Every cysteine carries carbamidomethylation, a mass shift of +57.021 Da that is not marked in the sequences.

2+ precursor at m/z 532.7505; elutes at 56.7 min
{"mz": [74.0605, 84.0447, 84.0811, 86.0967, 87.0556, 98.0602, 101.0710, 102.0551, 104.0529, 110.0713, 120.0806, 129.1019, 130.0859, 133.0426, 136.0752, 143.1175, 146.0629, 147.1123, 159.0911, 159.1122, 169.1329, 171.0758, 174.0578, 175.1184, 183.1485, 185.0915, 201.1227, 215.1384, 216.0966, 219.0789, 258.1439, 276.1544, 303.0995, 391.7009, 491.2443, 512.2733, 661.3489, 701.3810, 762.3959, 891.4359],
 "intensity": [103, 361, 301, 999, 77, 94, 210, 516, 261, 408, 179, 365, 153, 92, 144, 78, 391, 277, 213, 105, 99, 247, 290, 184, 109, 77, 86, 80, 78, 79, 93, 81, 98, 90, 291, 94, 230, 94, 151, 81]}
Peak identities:
m/z 147.1123: y1
m/z 276.1544: y2
m/z 491.2443: y4
m/z 661.3489: y6
m/z 762.3959: y7
m/z 891.4359: y8
m/z 174.0578: b1
m/z 303.0995: b2
m/z 129.1019: y1-H2O
m/z 130.0859: y1-NH3
m/z 258.1439: y2-H2O
m/z 146.0629: a1
m/z 201.1227: int(LS)
m/z 216.0966: int(SQ)
m/z 74.0605: imm T
m/z 84.0447: imm E-H2O
m/z 84.0811: imm K-NH3
m/z 86.0967: imm L/I
m/z 101.0710: imm Q
m/z 102.0551: imm E
m/z 104.0529: imm M
ID: (+42.01)-METGLSQEK
Probability correct: 0.99
Other contenders: none close
Mods: acetylation on the N-terminus
Formula: C43H73N11O18S
Theoretical neutral mass: 1063.4856 Da
Precursor error: +0.8 ppm
Protein match: Bleomycin hydrolase (BLMH, A0A671WMG5)
Protein positions: 1-9
Organism: Sparus aurata
Precursor neutral mass: 1063.486 Da
Residues the ladder does not order: G4-L5, S6-Q7

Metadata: Species: Sparus aurata. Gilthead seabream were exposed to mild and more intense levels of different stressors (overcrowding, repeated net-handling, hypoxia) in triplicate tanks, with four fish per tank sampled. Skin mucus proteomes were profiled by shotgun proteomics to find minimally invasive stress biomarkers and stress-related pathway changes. Conditions of this sample: material: skin mucus; treatment: hypoxia. The proteins were cleaved with trypsin. The spectra were recorded on Q Exactive.